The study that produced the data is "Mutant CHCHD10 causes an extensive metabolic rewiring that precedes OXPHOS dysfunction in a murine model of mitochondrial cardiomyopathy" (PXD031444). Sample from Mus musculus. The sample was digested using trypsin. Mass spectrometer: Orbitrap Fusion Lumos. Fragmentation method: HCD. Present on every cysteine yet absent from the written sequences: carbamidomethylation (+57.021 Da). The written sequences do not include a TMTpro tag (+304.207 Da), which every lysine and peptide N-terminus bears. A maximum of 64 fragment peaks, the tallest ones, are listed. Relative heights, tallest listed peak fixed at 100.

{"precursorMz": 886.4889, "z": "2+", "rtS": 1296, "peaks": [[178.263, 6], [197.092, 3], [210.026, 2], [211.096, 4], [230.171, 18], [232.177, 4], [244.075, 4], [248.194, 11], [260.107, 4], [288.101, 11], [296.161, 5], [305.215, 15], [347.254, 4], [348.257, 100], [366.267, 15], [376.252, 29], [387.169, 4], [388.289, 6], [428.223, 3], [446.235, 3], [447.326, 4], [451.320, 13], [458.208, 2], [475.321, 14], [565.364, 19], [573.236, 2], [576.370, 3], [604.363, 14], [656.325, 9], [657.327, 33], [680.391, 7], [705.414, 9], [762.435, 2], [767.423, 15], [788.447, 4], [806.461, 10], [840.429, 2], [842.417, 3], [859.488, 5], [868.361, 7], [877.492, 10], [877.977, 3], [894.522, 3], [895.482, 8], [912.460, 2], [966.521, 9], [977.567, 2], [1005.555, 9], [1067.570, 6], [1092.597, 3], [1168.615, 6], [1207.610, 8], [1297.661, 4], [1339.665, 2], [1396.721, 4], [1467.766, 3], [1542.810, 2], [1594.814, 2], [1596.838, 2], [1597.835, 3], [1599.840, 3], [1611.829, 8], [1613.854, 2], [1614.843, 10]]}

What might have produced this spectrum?
AVETTAQSDNK
Est. probability: 99%
Also possible: -

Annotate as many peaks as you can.
451.320 y1; 565.364 y2; 680.391 y3; 767.423 y4; 895.482 y5; 966.521 y6; 1067.570 y7; 1168.615 y8; 1297.661 y9; 1396.721 y10; 376.252 b1; 475.321 b2; 604.363 b3; 705.414 b4; 806.461 b5; 877.492 b6; 1005.555 b7; 1092.597 b8; 1207.610 b9; 788.447 b5-H2O; 859.488 b6-H2O; 348.257 a1; 447.326 a2; 576.370 a3; 977.567 a7; 877.977 parent-NH3++; 305.215 whole tag

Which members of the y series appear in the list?
y1, y2, y3, y4, y5, y6, y7, y8, y9 and y10.

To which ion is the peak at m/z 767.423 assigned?
The peak at m/z 767.423 is the ion y4, which here means the last 4 residues (SDNK), charge 1+.